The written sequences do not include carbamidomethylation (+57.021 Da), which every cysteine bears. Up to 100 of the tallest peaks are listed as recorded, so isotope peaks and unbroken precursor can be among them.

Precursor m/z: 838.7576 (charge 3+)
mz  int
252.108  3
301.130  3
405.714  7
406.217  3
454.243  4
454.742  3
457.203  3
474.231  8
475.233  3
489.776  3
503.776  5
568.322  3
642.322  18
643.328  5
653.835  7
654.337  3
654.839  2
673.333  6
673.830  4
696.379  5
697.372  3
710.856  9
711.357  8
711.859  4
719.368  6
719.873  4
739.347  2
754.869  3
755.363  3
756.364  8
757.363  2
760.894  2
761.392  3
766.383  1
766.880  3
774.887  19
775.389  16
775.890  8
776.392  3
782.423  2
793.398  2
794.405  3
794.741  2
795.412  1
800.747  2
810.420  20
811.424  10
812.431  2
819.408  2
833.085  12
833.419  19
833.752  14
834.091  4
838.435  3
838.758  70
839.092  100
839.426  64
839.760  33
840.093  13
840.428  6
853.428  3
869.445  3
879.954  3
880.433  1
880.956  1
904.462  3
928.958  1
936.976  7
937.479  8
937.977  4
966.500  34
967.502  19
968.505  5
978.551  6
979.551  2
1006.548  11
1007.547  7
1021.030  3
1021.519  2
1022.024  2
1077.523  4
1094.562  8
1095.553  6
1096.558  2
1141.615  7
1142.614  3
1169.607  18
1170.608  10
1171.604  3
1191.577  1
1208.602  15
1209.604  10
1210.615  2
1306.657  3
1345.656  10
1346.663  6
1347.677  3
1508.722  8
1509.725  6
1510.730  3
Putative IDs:
1. RPAGSVQNPVYHNQPLNPAPSRD 99%
Modifications: none | Monoisotopic mass: 2513.2524 Da | Backbone bonds with an ion: 13 of 22 | Protein: Epidermal growth factor receptor (EGFR, P00533) | Position in protein: 1100-1122 | Organism: Homo sapiens | Residues the ladder does not order: R1-V6, P18-A19, P20-D23
Peaks accounted for: 252.108 -> HN internal | 301.130 -> YH internal | 405.714 -> b8++ | 406.217 -> b8++ 13C | 454.243 -> b9++ | 454.742 -> b9++ 13C | 457.203 -> y4-NH3 | 474.231 -> y4 | 475.233 -> y4 13C | 503.776 -> b10++ | 568.322 -> b6 | 642.322 -> y6 | 643.328 -> y6 13C | 653.835 -> b12++ | 654.337 -> b12++ 13C | 654.839 -> b12++ 13C2 | 673.333 -> y12++ | 673.830 -> y12++ 13C | 696.379 -> b7 | 710.856 -> b13++ | 711.357 -> b13++ 13C | 711.859 -> b13++ 13C2 | 739.347 -> y7-NH3 | 754.869 -> y13++ | 756.364 -> y7 | 757.363 -> y7 13C | 766.383 -> b14-NH3++ | 774.887 -> b14++ | 775.389 -> b14++ 13C | 775.890 -> b14++ 13C2 | 776.392 -> b14++ 13C3 | 782.423 -> a8 | 793.398 -> b8-NH3 | 810.420 -> b8 | 811.424 -> b8 13C | 812.431 -> b8 13C2 | 833.085 -> p-NH3+++ | 833.419 -> p-NH3+++ 13C | 833.752 -> p-NH3+++ 13C2 | 834.091 -> p-NH3+++ 13C3 | 838.758 -> p+++ | 839.092 -> p+++ 13C | 839.426 -> p+++ 13C2 | 839.760 -> p+++ 13C3 | 869.445 -> y8 | 879.954 -> b16++ | 936.976 -> b17++ | 937.479 -> b17++ 13C | 937.977 -> b17++ 13C2 | 966.500 -> y9 | 967.502 -> y9 13C | 968.505 -> y9 13C2 | 978.551 -> a10 | 979.551 -> a10 13C | 1006.548 -> b10 | 1007.547 -> b10 13C | 1021.030 -> b19++ | 1077.523 -> y10-NH3 | 1094.562 -> y10 | 1141.615 -> a11 | 1142.614 -> a11 13C | 1169.607 -> b11 | 1170.608 -> b11 13C | 1171.604 -> b11 13C2 | 1191.577 -> y11-NH3 | 1208.602 -> y11 | 1209.604 -> y11 13C | 1210.615 -> y11 13C2 | 1306.657 -> b12 | 1345.656 -> y12 | 1346.663 -> y12 13C | 1347.677 -> y12 13C2 | 1508.722 -> y13 | 1509.725 -> y13 13C | 1510.730 -> y13 13C2

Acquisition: organism=Homo sapiens. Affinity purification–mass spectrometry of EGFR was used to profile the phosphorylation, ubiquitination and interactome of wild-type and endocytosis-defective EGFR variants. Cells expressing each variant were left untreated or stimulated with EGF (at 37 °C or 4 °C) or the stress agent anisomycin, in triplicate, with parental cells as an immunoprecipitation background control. The sample: material: cells; genotype: wild type EGFR; extract: EGFR immunoprecipitate; method: AP-MS, Q Exactive. For these spectra the fragmentation method was HCD.